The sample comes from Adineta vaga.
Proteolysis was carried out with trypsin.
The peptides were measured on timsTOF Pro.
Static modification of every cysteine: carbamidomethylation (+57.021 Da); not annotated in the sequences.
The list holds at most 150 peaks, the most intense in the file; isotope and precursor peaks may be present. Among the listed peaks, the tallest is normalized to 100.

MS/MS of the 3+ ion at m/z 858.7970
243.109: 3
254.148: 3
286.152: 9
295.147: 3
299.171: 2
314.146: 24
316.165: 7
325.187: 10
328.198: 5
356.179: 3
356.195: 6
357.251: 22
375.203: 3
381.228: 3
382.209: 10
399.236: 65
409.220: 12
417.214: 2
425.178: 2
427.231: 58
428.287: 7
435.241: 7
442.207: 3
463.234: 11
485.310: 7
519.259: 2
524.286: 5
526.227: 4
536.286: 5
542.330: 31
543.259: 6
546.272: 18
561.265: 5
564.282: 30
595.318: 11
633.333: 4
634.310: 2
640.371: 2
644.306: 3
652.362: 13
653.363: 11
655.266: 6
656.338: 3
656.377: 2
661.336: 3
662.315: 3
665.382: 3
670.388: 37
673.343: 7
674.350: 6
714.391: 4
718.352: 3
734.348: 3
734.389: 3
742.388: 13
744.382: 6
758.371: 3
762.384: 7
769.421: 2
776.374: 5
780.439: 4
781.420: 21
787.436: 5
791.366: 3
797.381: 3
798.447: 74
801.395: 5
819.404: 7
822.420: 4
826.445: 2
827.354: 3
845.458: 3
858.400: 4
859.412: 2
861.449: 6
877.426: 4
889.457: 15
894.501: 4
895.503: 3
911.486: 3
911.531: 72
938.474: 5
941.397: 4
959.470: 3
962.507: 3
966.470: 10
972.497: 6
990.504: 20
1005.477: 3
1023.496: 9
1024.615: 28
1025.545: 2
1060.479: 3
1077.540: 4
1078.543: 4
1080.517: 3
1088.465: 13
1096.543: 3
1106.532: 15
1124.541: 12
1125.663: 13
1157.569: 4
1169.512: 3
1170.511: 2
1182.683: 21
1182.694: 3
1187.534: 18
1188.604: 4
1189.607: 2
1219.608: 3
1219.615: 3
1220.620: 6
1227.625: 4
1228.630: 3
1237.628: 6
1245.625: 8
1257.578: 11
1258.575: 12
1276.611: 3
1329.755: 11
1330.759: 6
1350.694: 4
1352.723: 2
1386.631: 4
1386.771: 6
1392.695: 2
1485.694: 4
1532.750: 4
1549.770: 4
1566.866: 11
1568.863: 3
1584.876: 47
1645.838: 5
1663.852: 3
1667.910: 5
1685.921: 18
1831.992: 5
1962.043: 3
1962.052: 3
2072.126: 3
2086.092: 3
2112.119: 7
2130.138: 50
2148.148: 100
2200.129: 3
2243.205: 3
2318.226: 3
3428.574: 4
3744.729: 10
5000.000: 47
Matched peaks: int. QGG (243.109) | a5 (286.152) | int. FF (295.147) | int. GAGI (299.171) | b5 (314.146) | int. PAF (316.165) | y3 (357.251) | a6 (399.236) | b6-H2O (409.220) | b6 (427.231) | y4 (428.287) | int. PAFF (463.234) | y5 (485.310) | b7 (524.286) | y6 (542.330) | int. PTGFGT (561.265) | int. PAFFT (564.282) | b8 (595.318) | y13-H2O^2+ (656.377) | int. PAFFTP (661.336) | y13^2+ (665.382) | y7 (670.388) | a9 (714.391) | b9 (742.388) | y8-NH3 (781.420) | y8 (798.447) | b10 (889.457) | y9-NH3 (894.501) | y9-NH3 isotope (895.503) | y9 (911.531) | a11 (962.507) | b11-H2O (972.497) | b11 (990.504) | y10 (1024.615) | y11 (1125.663) | y12 (1182.683) | b13 (1188.604) | b13 isotope (1189.607) | b14-H2O (1227.625) | b14-H2O isotope (1228.630) | b14 (1245.625) | y13 (1329.755) | y13 isotope (1330.759) | y14 (1386.771) | b15 (1392.695) | b17-H2O (1532.750) | y16-H2O (1566.866) | y16 (1584.876) | b18-H2O (1645.838) | b18 (1663.852) | y17-H2O (1667.910) | y17 (1685.921) | y19-H2O (1962.052) | y21-H2O (2130.138) | y21 (2148.148) | b24-H2O (2200.129) | y22-H2O (2243.205)
Leading candidate: AGGAGIPAFFTPTGFGTLIQQGGAPIK
Conf.: very strong, 99%
Modified residues: none
Molecular formula: C120H184N30O33
Share of listed intensity explained: 65%
Bond coverage: 19 of 26
Observed mass: 2573.369 Da
Residues whose order the peaks leave open: A1-G5, P12-T13, P25-K27